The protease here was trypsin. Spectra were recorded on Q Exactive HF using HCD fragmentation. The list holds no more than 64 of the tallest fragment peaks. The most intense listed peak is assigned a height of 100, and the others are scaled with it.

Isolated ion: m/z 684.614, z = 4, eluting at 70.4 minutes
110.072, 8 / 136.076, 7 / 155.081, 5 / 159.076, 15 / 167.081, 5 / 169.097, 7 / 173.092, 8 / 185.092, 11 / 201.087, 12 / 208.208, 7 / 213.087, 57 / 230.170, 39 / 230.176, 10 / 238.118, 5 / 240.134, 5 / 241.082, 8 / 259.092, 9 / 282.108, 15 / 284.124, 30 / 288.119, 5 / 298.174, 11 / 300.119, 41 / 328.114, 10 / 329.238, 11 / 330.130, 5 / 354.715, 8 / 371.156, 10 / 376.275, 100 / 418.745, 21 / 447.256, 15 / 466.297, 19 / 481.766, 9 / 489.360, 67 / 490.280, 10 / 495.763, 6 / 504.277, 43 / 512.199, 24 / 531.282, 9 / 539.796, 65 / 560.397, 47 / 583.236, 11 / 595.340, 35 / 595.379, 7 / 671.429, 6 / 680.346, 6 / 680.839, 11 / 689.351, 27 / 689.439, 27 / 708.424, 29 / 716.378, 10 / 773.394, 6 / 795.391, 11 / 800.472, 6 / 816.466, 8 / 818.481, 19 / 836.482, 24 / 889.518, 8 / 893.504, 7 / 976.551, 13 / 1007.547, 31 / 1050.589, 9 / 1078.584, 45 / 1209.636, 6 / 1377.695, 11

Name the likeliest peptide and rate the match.
(+229.16)-VHELQGNAPSDPDAVSAEEALK(+229.16) 99%

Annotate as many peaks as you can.
376.275,y1 +K(+229.16)
489.360,y2 +L
560.397,y3 +A
689.439,y4 +E
818.481,y5 +E
889.518,y6 +A
976.551,y7 +S
329.238,b1 +(+229.16)-V
466.297,b2 +H
595.340,b3 +E
298.174,b3^2
708.424,b4 +L
354.715,b4^2
836.482,b5 +Q
418.745,b5^2
893.504,b6 +G
447.256,b6^2
1007.547,b7 +N
504.277,b7^2
1078.584,b8 +A
539.796,b8^2
1377.695,b11 +PSD
689.351,b11^2
795.391,b13^2 +PD
671.429,y4-18
800.472,y5-18
495.763,b7-17^2
531.282,b8-17^2
680.839,b11-17^2
1050.589,a8
159.076,internal SA
167.081,internal PS-18
169.097,internal AP
173.092,internal AE-28
185.092,internal PS
201.087,internal AE
213.087,internal DP
241.082,internal EE-18
259.092,internal EE
282.108,internal PSD-18
284.124,internal PDA
288.119,internal SAE
300.119,internal PSD
328.114,internal DPD
330.130,internal AEE
371.156,internal APSD
512.199,internal PSDPD
583.236,internal PSDPDA
110.072,Imm-H
230.170,tag ion

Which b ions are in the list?
b1, b2, b3, b4, b5, b6, b7, b8, b11 and b13.